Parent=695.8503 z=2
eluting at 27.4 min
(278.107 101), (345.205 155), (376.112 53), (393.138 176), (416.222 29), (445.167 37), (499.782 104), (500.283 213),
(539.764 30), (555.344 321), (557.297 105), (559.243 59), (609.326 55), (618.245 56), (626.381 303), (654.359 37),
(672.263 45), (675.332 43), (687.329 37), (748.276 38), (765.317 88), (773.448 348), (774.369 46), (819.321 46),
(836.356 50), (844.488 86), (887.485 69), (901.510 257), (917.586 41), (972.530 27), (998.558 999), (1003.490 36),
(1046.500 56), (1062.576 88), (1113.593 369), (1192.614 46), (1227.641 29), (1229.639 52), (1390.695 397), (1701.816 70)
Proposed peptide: YNDPGAFAPLPTK
P(correct): 99%
Other candidates: n/a
Formula: C65H95N15O19
Monoisotopic mass: 1389.6929 Da
Bond coverage: 9 of 12
Source protein: Amino acid permease/ SLC12A domain-containing protein (PDIGIT_LOCUS14289, A0A9W4UVG5)
Cleavage: one end was not made by the enzyme
Order not shown by the fragments: P9-L10, P11-K13
Explained peaks: 278.107 = b2, 345.205 = y3, 376.112 = b3-NH3, 393.138 = b3, 499.782 = y10++, 555.344 = y5, 557.297 = y11++, 618.245 = b6, 626.381 = y6, 687.329 = parent-NH3++, 748.276 = b7-NH3, 765.317 = b7, 773.448 = y7, 819.321 = b8-NH3, 836.356 = b8, 844.488 = y8, 901.510 = y9, 998.558 = y10, 1046.500 = b10, 1113.593 = y11, 1227.641 = y12, 1390.695 = parent

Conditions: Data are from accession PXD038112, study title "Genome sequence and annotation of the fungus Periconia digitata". Taxon: Periconia digitata. Sample details: strain: Y3 (CNCM I-4278); material: mycelium. The peptides come from proteins digested with trypsin. Instrument = timsTOF Pro.